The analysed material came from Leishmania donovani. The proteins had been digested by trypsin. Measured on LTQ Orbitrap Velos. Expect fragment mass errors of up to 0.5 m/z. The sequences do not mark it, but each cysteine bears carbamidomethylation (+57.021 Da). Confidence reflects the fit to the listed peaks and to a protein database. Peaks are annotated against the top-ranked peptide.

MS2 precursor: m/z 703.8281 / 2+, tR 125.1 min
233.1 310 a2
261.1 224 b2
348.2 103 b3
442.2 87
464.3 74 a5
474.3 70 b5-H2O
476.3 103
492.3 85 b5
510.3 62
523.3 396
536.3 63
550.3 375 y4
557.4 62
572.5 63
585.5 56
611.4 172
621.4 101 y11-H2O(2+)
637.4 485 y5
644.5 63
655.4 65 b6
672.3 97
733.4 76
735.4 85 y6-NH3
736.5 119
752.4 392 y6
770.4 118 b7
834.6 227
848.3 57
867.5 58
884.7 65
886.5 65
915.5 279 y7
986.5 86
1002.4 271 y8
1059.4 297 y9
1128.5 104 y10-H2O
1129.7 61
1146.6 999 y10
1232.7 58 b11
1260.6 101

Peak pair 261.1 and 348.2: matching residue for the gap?
The gap equals 87.1 and corresponds to serine (S), which has a residue mass of 87.0.

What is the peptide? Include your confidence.
#1 FISGSYDSPMFR	99%

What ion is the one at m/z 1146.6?
m/z 1146.6 is identified as y10, representing the last 10 residues (SGSYDSPMFR), charge 1+.

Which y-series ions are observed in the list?
y4, y5, y6, y7, y8, y9 and y10.

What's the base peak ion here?
m/z 1146.6 is assigned as y10, that is, the last 10 residues (SGSYDSPMFR), charge 1+.

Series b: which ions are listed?
b2, b3, b5, b6, b7 and b11.